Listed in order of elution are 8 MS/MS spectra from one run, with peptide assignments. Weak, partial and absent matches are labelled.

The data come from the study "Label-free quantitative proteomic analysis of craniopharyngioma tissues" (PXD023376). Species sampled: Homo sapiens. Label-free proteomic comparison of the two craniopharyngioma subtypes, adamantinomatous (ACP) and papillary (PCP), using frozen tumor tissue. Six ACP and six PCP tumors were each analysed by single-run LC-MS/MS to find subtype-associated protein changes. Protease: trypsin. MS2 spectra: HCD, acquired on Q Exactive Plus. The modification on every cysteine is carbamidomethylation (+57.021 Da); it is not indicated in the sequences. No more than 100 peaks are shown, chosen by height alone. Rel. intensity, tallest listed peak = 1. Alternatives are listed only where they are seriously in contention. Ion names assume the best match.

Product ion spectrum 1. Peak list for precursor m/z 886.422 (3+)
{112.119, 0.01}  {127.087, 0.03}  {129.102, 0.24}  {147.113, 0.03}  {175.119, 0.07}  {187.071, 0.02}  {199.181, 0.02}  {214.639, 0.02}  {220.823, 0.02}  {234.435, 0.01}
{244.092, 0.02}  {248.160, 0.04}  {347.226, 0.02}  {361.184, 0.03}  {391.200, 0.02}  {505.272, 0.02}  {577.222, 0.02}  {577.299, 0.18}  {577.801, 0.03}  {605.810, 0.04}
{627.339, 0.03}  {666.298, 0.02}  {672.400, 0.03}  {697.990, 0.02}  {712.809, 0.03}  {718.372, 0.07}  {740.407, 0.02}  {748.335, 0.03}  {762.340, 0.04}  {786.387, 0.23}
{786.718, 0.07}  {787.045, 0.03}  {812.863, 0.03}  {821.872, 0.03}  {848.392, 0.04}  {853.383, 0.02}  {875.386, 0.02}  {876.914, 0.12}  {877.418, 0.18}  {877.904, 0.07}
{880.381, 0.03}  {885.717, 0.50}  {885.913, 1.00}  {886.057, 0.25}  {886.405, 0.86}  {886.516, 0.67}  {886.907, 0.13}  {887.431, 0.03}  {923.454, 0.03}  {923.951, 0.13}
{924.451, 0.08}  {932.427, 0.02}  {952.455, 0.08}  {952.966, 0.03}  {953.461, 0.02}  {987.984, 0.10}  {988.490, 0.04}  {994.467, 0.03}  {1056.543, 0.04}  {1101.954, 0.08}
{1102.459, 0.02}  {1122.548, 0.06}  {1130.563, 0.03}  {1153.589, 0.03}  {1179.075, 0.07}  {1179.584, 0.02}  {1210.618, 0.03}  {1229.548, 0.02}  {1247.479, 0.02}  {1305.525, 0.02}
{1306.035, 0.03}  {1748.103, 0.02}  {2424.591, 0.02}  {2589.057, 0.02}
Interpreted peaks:
m/z 175.12: y1 +R
m/z 361.18: y3 +GE
m/z 1056.54: y10
m/z 1153.59: y11 +P
m/z 577.30: y11++
m/z 1210.62: y12 +G
m/z 605.81: y12++
m/z 718.37: y15++ +GPA
m/z 923.95: y20++
m/z 952.46: y21++ +G
m/z 987.98: y22++ +A
m/z 1122.55: y25++ +P[Oxidation]GV
m/z 1179.08: y26++ +P[Oxidation]
m/z 187.07: b2 +GE
m/z 244.09: b3 +G
m/z 577.80: y11++ isotope
m/z 924.45: y20++ isotope
m/z 988.49: y22++ isotope
m/z 1179.58: y26++ isotope
Putative IDs:
- GEGGP[Oxidation]P[Oxidation]GVAGPP[Oxidation]GGSGPAGPP[Oxidation]GP[Oxidation]QGVKGER (very weak, 35%)

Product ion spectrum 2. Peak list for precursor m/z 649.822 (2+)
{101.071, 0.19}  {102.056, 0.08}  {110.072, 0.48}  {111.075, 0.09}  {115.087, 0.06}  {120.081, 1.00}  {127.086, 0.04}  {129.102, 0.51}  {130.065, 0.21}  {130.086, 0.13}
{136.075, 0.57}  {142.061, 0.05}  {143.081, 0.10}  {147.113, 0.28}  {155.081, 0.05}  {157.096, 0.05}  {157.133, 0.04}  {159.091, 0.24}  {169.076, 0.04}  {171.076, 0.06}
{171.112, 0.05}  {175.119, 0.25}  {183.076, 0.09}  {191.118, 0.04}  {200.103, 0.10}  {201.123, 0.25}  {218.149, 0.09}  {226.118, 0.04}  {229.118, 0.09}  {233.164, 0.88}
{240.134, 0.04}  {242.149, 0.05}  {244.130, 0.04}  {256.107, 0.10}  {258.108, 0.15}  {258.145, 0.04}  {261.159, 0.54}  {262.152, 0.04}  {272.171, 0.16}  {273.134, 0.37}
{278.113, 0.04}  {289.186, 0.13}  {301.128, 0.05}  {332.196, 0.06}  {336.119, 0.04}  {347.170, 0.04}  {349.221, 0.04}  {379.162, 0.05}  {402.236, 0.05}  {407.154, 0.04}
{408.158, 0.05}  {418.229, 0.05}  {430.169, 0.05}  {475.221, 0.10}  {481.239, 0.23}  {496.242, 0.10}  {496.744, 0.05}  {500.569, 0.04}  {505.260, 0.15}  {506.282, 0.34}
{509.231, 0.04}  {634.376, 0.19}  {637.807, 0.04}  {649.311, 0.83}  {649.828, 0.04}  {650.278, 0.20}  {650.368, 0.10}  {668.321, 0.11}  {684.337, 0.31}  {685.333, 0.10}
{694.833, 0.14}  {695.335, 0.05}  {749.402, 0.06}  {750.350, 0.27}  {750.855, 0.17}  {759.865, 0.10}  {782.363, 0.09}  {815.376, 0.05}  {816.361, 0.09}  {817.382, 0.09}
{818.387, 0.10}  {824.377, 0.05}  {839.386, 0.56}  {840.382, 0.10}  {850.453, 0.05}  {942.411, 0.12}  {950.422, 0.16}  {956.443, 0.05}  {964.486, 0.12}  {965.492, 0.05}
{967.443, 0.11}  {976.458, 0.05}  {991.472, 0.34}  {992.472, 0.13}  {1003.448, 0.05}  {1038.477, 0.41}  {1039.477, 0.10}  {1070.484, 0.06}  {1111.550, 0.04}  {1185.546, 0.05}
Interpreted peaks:
m/z 147.11: y1 +K
m/z 218.15: y2 +A
m/z 289.19: y3 +A
m/z 418.23: y4 +E
m/z 505.26: y5 +S
m/z 668.32: y6 +Y
m/z 782.36: y7 +N
m/z 839.39: y8 +G
m/z 967.44: y9 +Q
m/z 1038.48: y10 +A
m/z 1185.55: y11 +F
m/z 261.16: b2 +LF
m/z 332.20: b3 +A
m/z 129.10: y1-H2O
m/z 130.09: y1-NH3
m/z 201.12: y2-NH3
m/z 950.42: y9-NH3
m/z 475.22: y9-H2O++
m/z 233.16: a2
m/z 115.09: internal-AA-CO
m/z 143.08: internal-AA
m/z 200.10: internal-AQ
m/z 278.11: internal-NY
m/z 347.17: internal-FAQ
m/z 101.07: immonium Q
m/z 102.06: immonium E
m/z 120.08: immonium F
m/z 136.08: immonium Y
m/z 840.38: y8 isotope
m/z 1039.48: y10 isotope
Putative IDs:
- LFAQGNYSEAAK (very strong, 99%)
Calculated mass: 1297.6303 Da
Organism: Homo sapiens

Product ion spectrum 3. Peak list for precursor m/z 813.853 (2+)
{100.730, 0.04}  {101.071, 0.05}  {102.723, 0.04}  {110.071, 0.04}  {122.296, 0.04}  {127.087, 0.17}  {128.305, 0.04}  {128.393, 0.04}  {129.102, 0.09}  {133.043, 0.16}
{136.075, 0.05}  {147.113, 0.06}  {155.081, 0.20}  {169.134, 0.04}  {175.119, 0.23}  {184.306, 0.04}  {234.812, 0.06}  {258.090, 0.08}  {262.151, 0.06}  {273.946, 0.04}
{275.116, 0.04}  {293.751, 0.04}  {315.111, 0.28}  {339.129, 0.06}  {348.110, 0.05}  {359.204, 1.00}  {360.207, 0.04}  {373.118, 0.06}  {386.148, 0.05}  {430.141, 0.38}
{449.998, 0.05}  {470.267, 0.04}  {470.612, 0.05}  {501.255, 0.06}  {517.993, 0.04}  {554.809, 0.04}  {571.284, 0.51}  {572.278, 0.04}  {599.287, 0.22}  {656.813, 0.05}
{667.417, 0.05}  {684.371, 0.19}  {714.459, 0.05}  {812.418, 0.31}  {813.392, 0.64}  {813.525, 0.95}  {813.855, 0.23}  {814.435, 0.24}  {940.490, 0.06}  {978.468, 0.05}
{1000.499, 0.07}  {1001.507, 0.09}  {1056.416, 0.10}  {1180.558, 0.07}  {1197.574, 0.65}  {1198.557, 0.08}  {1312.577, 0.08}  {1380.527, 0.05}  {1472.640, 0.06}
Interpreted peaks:
m/z 175.12: y1 +R
m/z 262.15: y2 +S
m/z 359.20: y3 +P
m/z 571.28: y5 +PD
m/z 684.37: y6 +L
m/z 940.49: y9 +QGA
m/z 1197.57: y11 +PC
m/z 599.29: y11++
m/z 1312.58: y12 +D
m/z 656.81: y12++
m/z 1472.64: y13 +C
m/z 155.08: b2 +GP
m/z 315.11: b3 +C
m/z 430.14: b4 +D
m/z 1056.42: b10
m/z 1180.56: y11-NH3
m/z 127.09: a2
m/z 813.86: precursor++
m/z 258.09: internal-PC
m/z 373.12: internal-PCD
m/z 386.15: internal-PCQ
m/z 101.07: immonium Q
m/z 133.04: immonium C(cam)
m/z 360.21: y3 isotope
Putative IDs:
- GPCDPCQGALPDPSR (very strong, 99%)
Calculated mass: 1625.6926 Da
Organism: Homo sapiens

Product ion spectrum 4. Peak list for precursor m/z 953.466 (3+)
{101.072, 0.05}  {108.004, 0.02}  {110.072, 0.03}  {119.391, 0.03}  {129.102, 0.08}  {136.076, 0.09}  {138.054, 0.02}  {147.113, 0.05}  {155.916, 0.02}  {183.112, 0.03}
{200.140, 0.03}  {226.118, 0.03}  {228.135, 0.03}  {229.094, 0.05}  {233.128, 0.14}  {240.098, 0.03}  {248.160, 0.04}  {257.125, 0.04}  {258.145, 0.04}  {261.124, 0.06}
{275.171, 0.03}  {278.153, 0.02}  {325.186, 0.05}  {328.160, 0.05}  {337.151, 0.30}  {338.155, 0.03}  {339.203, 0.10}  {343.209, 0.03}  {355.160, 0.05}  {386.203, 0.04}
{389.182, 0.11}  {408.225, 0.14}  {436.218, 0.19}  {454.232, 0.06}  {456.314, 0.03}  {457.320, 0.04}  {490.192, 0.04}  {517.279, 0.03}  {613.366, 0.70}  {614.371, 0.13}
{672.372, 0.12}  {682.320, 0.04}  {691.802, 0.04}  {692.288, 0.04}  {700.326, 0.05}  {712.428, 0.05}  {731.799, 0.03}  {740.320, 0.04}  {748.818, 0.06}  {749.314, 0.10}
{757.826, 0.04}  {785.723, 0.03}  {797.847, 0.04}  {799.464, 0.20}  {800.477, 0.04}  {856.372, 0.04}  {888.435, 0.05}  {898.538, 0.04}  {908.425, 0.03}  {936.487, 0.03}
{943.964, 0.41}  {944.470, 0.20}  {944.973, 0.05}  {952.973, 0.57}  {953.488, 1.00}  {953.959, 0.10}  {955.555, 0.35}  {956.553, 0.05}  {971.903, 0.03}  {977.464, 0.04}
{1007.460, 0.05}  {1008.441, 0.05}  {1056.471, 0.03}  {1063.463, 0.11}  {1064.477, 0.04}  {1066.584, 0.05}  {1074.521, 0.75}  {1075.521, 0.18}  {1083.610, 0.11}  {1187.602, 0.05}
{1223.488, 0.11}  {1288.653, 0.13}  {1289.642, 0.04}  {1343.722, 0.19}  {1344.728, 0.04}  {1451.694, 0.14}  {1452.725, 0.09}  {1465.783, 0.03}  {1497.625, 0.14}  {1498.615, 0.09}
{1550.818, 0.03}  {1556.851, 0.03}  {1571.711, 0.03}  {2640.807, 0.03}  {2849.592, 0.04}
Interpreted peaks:
m/z 147.11: y1 +K
m/z 275.17: y2 +Q
m/z 613.37: y5 +PLQ
m/z 712.43: y6 +V
m/z 799.46: y7 +S
m/z 898.54: y8 +V
m/z 955.56: y9 +G
m/z 1083.61: y10 +Q
m/z 1343.72: y12 +PY
m/z 672.37: y12++
m/z 257.13: b2 +QQ
m/z 328.16: b3 +A
m/z 757.83: b13++
m/z 129.10: y1-H2O
m/z 258.15: y2-NH3
m/z 386.20: y3-NH3
m/z 1066.58: y10-NH3
m/z 240.10: b2-NH3
m/z 1007.46: b9-H2O
m/z 1008.44: b9-NH3
m/z 691.80: b12-H2O++
m/z 692.29: b12-NH3++
m/z 1497.63: b13-NH3
m/z 748.82: b13-H2O++
m/z 749.31: b13-NH3++
m/z 797.85: b14-NH3++
m/z 971.90: b17-NH3++
m/z 101.07: a1
m/z 233.13: internal-PY-CO
m/z 261.12: internal-PY
m/z 339.20: internal-PLQ
m/z 389.18: internal-PYQ
m/z 490.19: internal-PDYN
m/z 110.07: immonium H
m/z 136.08: immonium Y
m/z 614.37: y5 isotope
m/z 956.55: y9 isotope
m/z 1344.73: y12 isotope
Putative IDs:
- QQAHKEESSPDYNPYQGVSVPLQQK as its M+1 isotope (strong, 90%)
Calculated mass: 2856.3678 Da
Organism: Homo sapiens

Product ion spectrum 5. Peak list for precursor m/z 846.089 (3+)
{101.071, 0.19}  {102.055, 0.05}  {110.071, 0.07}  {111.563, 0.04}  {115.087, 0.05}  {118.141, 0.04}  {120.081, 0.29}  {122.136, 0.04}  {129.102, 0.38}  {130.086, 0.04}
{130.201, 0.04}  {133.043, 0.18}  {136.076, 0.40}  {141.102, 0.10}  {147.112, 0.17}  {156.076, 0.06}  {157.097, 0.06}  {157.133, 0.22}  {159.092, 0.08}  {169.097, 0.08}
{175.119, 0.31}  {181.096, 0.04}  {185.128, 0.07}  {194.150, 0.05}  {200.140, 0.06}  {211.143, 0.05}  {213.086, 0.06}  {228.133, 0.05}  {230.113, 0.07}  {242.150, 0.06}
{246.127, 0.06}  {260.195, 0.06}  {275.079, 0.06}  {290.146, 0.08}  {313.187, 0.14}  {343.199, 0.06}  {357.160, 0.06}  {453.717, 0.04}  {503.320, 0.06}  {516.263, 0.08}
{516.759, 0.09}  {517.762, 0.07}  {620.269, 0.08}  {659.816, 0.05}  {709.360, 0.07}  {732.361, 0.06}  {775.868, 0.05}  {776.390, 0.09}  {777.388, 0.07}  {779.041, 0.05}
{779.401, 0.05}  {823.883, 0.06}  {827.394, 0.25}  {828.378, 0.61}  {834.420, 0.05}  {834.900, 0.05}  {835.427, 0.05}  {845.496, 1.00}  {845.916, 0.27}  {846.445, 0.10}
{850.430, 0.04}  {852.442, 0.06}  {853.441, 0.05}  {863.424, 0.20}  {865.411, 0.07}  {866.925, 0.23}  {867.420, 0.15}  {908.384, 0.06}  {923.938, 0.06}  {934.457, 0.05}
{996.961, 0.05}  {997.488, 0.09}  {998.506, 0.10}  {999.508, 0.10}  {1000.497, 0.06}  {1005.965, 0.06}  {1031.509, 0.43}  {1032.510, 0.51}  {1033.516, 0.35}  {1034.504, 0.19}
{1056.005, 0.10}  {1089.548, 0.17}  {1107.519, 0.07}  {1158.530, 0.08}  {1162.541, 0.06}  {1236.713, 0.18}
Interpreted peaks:
m/z 147.11: y1 +K
m/z 260.20: y2 +L
m/z 503.32: y5 +AAT
m/z 1089.55: y10
m/z 866.93: y16++
m/z 923.94: y17++ +N
m/z 1056.01: y19++ +TY
m/z 185.13: b2 +AI
m/z 313.19: b3 +Q
m/z 129.10: y1-H2O
m/z 130.09: y1-NH3
m/z 996.96: y18-NH3++
m/z 998.51: b9-H2O
m/z 157.13: a2
m/z 343.20: internal-QLT
m/z 101.07: immonium Q
m/z 102.06: immonium E
m/z 136.08: immonium Y
m/z 867.42: y16++ isotope
m/z 999.51: b9-H2O isotope
Putative IDs:
- AIQLTYNPDESSKPNM[Oxidation]IDAATLK (very weak, 30%)
- AIQLTYNPDESSKP[Oxidation]NMIDAATLK (very weak, 10%)

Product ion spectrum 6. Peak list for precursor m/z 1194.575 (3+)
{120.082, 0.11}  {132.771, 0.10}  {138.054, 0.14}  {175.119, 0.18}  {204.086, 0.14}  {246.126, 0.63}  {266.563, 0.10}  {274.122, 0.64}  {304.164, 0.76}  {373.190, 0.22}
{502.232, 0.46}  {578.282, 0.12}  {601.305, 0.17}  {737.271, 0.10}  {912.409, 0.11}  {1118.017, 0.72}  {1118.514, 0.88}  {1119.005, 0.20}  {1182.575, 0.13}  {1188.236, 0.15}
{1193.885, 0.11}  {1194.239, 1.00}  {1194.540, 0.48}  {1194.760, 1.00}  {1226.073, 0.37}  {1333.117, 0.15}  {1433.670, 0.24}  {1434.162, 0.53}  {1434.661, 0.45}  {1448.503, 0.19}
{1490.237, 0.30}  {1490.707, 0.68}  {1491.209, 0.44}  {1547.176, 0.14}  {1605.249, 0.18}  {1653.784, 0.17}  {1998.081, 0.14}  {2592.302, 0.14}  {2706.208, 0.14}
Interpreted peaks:
m/z 175.12: y1 +R
m/z 304.16: y2 +E
m/z 912.41: y15++
m/z 1226.07: y21++
m/z 1333.12: y23++ +TL
m/z 1434.16: y25++ +SD
m/z 1490.71: y26++ +I
m/z 274.12: b2 +CI
m/z 373.19: b3 +V
m/z 502.23: b4 +E
m/z 601.31: b5 +V
m/z 246.13: a2
m/z 1188.24: precursor-H2O+++
m/z 1194.24: precursor+++
m/z 120.08: immonium F
m/z 1434.66: y25++ isotope
m/z 1491.21: y26++ isotope
Putative IDs:
- CIVEVISDTLSKPSPMPVSQ[Deamidated]ECFETLRGDER as its M+1 isotope (moderate, 65%)
- CIVEVISDTLSKPSPMPVSQECFETLRGDER as its M+2 isotope (very weak, 25%)
Organism: Homo sapiens

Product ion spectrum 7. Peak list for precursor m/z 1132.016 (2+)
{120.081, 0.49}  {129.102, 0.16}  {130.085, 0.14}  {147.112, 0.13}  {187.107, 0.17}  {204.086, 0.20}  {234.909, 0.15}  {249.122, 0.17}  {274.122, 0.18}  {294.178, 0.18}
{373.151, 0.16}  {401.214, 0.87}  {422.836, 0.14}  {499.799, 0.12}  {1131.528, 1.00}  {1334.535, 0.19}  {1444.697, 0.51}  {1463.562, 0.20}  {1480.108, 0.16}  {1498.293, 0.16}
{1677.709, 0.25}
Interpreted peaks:
m/z 401.21: y3 +PER
m/z 1334.54: y10
m/z 1677.71: y13 +TLE
m/z 274.12: b2 +IC
Putative IDs:
- ICTPLTLEMYYTEMDPER as its M+1 isotope (strong, 90%)
Calculated mass: 2261.0054 Da
Organism: Homo sapiens

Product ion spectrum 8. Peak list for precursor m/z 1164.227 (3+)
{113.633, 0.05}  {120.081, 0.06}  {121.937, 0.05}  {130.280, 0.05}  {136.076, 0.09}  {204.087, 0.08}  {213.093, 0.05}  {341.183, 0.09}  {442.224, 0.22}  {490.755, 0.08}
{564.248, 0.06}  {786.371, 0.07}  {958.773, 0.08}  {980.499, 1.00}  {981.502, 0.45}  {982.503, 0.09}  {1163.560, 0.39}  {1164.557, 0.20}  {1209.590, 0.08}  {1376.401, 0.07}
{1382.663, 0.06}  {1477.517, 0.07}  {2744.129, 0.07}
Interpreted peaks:
m/z 442.22: y8++
m/z 980.50: y9 +P
m/z 490.76: y9++
m/z 1209.59: y12 +ASA
m/z 1163.56: precursor+++
m/z 136.08: immonium Y
m/z 981.50: y9 isotope
m/z 982.50: y9 2nd isotope
Putative IDs:
- YNQETPMEICLNGTPALAYLASAPPPLCPSGR as its M+2 isotope (very weak, 35%)
- YNQETPMEICLN[Deamidated]GTPALAYLASAPPPLCPSGR as its M+1 isotope (very weak, 20%)